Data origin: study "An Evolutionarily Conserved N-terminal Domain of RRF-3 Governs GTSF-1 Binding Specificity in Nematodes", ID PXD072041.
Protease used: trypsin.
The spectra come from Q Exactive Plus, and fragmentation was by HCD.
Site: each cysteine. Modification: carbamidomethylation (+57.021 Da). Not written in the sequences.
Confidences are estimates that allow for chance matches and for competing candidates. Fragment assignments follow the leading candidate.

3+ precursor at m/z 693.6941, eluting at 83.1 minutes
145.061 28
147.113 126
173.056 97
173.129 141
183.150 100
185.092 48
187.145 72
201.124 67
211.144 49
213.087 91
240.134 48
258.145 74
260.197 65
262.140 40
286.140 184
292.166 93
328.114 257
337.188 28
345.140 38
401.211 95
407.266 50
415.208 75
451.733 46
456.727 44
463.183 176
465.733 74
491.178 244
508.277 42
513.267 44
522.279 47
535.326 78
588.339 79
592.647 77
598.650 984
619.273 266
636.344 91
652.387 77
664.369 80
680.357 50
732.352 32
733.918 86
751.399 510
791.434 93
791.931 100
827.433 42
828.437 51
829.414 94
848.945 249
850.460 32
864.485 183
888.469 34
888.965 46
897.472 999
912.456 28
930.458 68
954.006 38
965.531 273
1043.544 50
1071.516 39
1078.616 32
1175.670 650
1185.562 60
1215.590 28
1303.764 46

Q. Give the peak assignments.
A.
147.113	y1 +K
260.197	y2 +I
407.266	y3 +F
535.326	y4 +Q
664.369	y5 +E
751.399	y6 +S
864.485	y7 +I
965.531	y8 +T
1078.616	y9 +I
1175.670	y10 +P
588.339	y10++
1303.764	y11 +K
652.387	y11++
733.918	y12++ +Y
791.434	y13++ +D
848.945	y14++ +D
897.472	y15++ +P
598.650	y15+++
954.006	y16++ +L
636.344	y16+++
173.056	b2 +GD
286.140	b3 +L
1215.590	b11
888.469	y15-H2O++
888.965	y15-NH3++
145.061	a2
258.145	a3
173.129	IS-CO internal
183.150	LP-CO internal
185.092	PD-CO internal
201.124	IS internal
211.144	LP internal
213.087	PD internal
292.166	YK internal
328.114	PDD internal
345.140	SEQ internal
491.178	PDDY internal
619.273	PDDYK internal
791.931	y13++ isotope

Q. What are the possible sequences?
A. GDLPDDYKPITISEQFIK 0.99